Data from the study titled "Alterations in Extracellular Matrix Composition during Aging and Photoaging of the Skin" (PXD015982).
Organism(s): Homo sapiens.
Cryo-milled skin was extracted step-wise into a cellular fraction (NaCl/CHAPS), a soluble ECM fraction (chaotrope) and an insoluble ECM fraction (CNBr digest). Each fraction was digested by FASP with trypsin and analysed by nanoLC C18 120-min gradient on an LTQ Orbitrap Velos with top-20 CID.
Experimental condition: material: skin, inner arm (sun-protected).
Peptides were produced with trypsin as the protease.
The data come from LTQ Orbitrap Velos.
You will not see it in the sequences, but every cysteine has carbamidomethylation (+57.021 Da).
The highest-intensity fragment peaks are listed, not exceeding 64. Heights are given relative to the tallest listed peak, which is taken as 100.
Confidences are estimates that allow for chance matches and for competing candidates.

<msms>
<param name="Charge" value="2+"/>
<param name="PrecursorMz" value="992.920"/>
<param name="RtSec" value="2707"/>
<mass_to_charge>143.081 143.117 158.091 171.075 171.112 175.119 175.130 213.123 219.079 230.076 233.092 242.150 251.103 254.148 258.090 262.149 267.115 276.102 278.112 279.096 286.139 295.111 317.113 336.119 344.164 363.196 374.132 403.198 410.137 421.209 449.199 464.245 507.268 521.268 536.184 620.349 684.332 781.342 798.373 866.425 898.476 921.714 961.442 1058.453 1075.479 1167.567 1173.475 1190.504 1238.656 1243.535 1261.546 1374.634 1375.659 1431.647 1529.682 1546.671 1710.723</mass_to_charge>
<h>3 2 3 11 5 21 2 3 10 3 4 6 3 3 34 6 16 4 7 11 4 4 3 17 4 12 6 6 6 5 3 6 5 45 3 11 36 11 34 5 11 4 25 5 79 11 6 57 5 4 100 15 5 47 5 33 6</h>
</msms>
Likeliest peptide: GSMYDGLADNYNYGTTSR
Probability correct: 99%
Mods: none; Elemental formula: C83H121N23O32S; Calculated monoisotopic mass: 1983.8269 Da; Intensity explained: 85%; Bonds covered: 15 of 17; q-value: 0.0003; Observed mass: 1983.825 Da
Peaks accounted for:
- y1, 175.119
- y2, 262.149
- y3, 363.196
- y4, 464.245
- y5, 521.268
- y6, 684.332
- y7, 798.373
- y8, 961.442
- y9, 1075.479
- y10, 1190.504
- y11, 1261.546
- y12, 1374.634
- y13, 1431.647
- y14, 1546.671
- b3, 276.102
- y1-NH3, 158.091
- y7-NH3, 781.342
- y9-NH3, 1058.453
- y10-NH3, 1173.475
- y11-H2O, 1243.535
- b3-H2O, 258.090
- b5-H2O, 536.184
- internal GL-CO, 143.117
- internal GL, 171.112
- internal SM, 219.079
- internal DN, 230.076
- internal GLA, 242.150
- internal YD-CO, 251.103
- internal MY-CO, 267.115
- internal NY, 278.112
- internal YD, 279.096
- internal DGL, 286.139
- internal MY, 295.111
- internal YDG, 336.119
- internal MYD, 410.137
- internal YDGL, 449.199